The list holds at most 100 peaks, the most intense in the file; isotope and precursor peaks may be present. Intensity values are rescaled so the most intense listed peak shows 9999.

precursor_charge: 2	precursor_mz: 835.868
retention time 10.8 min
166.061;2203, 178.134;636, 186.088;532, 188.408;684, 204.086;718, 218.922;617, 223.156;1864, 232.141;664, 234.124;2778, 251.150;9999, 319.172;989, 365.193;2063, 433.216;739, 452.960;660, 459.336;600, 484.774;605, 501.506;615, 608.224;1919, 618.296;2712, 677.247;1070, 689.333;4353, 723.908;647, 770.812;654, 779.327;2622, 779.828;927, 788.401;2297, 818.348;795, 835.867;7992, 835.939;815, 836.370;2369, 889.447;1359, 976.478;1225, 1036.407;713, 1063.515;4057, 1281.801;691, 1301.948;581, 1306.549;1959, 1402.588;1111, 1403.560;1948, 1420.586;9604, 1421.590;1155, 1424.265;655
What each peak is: 251.150: b2; 1420.586: y13; 835.867: prec++; 689.333: y7; 1063.515: y11; 618.296: y6; 779.327: y14++; 836.370: prec++ isotope; 788.401: y8; 365.193: b3; 1306.549: y12; 1403.560: y13-NH3; 608.224: b4; 223.156: a2; 889.447: y9; 976.478: y10; 1421.590: y13 isotope; 1402.588: y13-H2O; 677.247: b5-H2O; 319.172: y3; 779.828: y14++ isotope; 433.216: y4; 1036.407: b9-NH3; 232.141: y2; 770.812: y14-NH3++; 186.088: int GQ
Best candidate: LHNY[+79.9663]SSTVAGQNSGR
Assignment confidence: firm
Explained intensity: 82%
Backbone bonds with an ion: 12 of 14
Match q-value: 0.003
Source protein: Glutamate receptor ionotropic, NMDA 2B (Grin2b, Q01097)
Observed mass: 1669.721 Da

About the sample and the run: Origin (species): Mus musculus. Experimental condition: genotype: PSD95-GFP knock-in, Cre in vGAT inhibitory neurons; neuron type: inhibitory; extract: GFP nanobody pull-down of PSD95 complexes. For digestion, trypsin was used. The spectra come from LTQ, and fragmentation was by HCD.